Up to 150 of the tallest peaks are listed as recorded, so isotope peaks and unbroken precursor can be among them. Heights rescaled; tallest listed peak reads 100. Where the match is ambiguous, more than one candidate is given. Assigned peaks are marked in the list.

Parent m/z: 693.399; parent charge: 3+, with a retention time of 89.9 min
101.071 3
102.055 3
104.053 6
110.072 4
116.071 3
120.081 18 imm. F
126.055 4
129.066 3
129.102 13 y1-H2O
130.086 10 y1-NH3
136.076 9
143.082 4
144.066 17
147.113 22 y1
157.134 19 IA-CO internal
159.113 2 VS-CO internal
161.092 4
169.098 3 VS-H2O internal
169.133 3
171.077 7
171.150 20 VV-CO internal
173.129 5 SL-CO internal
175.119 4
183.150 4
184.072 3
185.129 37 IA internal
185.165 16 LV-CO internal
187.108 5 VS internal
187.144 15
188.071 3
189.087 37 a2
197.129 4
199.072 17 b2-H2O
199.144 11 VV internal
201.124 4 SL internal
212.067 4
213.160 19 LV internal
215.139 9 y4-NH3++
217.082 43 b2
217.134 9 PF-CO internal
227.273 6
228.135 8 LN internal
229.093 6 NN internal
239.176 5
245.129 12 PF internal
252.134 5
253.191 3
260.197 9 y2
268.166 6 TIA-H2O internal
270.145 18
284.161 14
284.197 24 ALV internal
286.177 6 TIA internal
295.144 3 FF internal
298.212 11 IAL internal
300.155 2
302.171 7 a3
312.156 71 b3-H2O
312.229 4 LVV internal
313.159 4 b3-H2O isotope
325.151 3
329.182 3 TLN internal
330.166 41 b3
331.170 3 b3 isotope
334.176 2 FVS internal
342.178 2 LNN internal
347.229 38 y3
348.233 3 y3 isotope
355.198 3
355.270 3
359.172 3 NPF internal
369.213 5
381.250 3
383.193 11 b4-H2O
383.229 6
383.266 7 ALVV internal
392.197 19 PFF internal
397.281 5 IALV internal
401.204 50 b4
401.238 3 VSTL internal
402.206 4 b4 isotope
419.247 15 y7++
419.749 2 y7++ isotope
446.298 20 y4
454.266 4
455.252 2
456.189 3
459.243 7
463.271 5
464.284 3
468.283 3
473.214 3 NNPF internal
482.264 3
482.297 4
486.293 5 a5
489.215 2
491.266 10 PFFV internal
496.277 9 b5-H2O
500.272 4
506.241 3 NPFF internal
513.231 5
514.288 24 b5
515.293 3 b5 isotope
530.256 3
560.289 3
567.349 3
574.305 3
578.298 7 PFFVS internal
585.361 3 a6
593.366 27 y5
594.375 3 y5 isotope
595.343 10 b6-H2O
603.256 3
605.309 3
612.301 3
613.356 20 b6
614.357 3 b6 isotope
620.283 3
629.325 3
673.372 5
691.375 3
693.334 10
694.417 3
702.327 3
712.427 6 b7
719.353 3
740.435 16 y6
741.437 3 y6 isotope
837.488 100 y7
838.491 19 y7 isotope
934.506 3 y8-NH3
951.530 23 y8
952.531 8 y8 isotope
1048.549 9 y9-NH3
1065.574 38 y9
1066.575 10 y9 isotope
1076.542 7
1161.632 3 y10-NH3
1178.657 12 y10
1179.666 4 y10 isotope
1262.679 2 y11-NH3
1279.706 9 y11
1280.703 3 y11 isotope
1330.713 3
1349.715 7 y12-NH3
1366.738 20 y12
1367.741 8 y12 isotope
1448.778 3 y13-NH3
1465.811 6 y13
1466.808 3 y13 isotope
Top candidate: DTIALVVSTLNNPFFVSLK
ID confidence: fairly confident, 90%
Alternative assignments: -
Mods: none
Chemical formula: C97H156N22O28
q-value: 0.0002
Measured neutral mass: 2077.175 Da
Order not fixed by the main ion series: D1-T2

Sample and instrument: The protein sample was treated with trypsin for digestion. Fragmentation = HCD.